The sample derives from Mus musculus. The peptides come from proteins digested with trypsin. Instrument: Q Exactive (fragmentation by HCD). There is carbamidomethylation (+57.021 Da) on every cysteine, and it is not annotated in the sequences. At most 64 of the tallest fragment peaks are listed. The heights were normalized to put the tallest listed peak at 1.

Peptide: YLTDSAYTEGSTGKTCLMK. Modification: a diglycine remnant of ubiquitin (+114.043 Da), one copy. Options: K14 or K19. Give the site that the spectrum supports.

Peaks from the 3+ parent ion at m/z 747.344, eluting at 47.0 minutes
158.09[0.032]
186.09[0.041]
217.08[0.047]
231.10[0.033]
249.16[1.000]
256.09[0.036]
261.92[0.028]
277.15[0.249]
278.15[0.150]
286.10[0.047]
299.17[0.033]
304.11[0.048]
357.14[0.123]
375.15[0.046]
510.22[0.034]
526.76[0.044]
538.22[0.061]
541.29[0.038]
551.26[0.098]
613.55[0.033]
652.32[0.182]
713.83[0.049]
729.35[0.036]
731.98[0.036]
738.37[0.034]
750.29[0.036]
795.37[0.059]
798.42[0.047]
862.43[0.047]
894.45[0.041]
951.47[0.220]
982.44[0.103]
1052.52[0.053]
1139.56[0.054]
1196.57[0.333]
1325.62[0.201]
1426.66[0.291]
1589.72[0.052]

It sits on K14: YLTDSAYTEGSTGK[+114.0429]TCLMK. It is K14, and not K19, that fits y2+ at 278.15, y4+ at 551.26 and y5+ at 652.32.

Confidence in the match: secure, 99%
Identified fragments:
217.08  TD internal
231.10  TE internal
249.16  a2+
277.15  b2+
278.15  y2+
286.10  TDS-H2O internal
304.11  TDS internal
375.15  TDSA internal
526.76  y8++
551.26  y4+
652.32  y5+
713.83  y12++
795.37  y13++
894.45  y6+
951.47  y7+
982.44  y17++
1052.52  y8+
1139.56  y9+
1196.57  y10+
1325.62  y11+
1426.66  y12+
1589.72  y13+